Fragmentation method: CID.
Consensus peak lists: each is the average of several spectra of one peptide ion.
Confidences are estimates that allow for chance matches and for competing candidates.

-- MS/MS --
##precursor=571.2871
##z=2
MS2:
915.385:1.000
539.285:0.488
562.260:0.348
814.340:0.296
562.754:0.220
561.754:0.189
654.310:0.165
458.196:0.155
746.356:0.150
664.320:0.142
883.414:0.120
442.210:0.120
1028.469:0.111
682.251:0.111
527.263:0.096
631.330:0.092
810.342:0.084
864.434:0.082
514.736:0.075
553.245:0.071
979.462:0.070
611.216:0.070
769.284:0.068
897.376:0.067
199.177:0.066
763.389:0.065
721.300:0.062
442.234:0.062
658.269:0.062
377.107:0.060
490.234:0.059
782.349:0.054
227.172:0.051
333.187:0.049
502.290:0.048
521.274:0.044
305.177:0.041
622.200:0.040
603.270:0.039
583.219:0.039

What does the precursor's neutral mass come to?
It is 1140.560 Da, since (m/z − 1.00728) × 2 gives that value.

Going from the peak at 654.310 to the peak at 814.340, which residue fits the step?
The difference is 160.030, which corresponds to cysteine (C) with carbamidomethylation, residue mass 160.031.

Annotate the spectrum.
199.177 (a2), 227.172 (b2), 305.177 (y3), 377.107 (internal TC[+57.0215]D), 442.234 (y4), 458.196 (y8(2+)), 514.736 (y9(2+)), 521.274 (y5-18), 539.285 (y5), 603.270 (b5), 654.310 (y6), 814.340 (y7), 897.376 (y8-18), 915.385 (y8), 1028.469 (y9)

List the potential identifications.
LITC[+57.0215]DPHASK
Confidence in the match: 99%
Other candidates: none

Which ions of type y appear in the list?
y3, y4, y5, y6, y7, y8 and y9.

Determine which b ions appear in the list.
b2 and b5.

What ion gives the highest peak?
m/z: 915.385 | Ion: y8 | Description: the last 8 residues (TCDPHASK), charge 1+

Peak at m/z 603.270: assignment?
Peak at m/z 603.270, assigned b5: the first 5 residues (LITCD), charge 1+.